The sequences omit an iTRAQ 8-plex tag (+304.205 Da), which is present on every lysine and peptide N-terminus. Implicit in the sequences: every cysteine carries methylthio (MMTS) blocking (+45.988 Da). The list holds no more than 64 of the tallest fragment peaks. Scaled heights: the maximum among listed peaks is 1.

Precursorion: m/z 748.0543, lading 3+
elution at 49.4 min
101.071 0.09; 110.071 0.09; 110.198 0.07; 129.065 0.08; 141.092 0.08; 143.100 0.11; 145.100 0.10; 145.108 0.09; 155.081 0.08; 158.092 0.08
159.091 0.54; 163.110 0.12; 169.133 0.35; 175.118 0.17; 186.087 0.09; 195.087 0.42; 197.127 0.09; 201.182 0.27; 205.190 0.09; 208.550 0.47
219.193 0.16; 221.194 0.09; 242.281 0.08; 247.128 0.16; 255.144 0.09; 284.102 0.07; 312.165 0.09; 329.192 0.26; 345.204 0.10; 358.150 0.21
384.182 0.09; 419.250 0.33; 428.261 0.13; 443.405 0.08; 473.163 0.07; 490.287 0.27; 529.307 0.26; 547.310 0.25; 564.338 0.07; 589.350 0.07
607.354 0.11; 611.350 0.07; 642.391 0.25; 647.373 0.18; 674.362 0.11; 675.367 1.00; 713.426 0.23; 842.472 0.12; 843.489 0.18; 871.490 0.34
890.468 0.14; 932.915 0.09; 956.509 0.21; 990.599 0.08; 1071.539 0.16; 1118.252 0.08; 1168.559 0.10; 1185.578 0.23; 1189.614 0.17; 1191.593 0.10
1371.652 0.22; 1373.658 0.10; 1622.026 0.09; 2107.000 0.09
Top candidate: NAGQPVWNDNEALTVGPR, 0.99
Modified residues: only the fixed ones
Formula: C90[13C]7H152N29[15N]O31
Monoisotopic mass: 2241.1445 Da
Mass error: -1.5 ppm
Cleavages seen: 15 of 17
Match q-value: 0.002
Precursor neutral mass: 2241.141 Da
Order not shown by the fragments: P5-V6, G16-P17
Matched peaks:
mz,ion
101.071,immonium Q
129.065,AG internal
155.081,GP internal
158.092,y1-NH3
159.091,immonium W
169.133,PV-CO internal
175.118,y1
186.087,GQ internal
197.127,PV internal
255.144,y2-NH3
312.165,y3-NH3
329.192,y3
419.250,b1
428.261,y4
473.163,NDNE internal
490.287,b2
529.307,y5
547.310,b3
642.391,y6
647.373,a4
675.367,b4
713.426,y7
842.472,y8
843.489,a6
871.490,b6
956.509,y9
1071.539,y10
1168.559,y11-NH3
1185.578,y11
1371.652,y12

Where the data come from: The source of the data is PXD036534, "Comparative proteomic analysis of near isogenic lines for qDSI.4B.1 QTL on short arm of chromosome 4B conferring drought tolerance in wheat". Species sampled: Triticum aestivum. Recorded for this sample: strain: near-isogenic line pair qDSI.4B.1-8; material: flag leaf; time: 7 days after anthesis; fraction: 8. The peptides come from proteins digested with trypsin. Spectrometer: Q Exactive HF.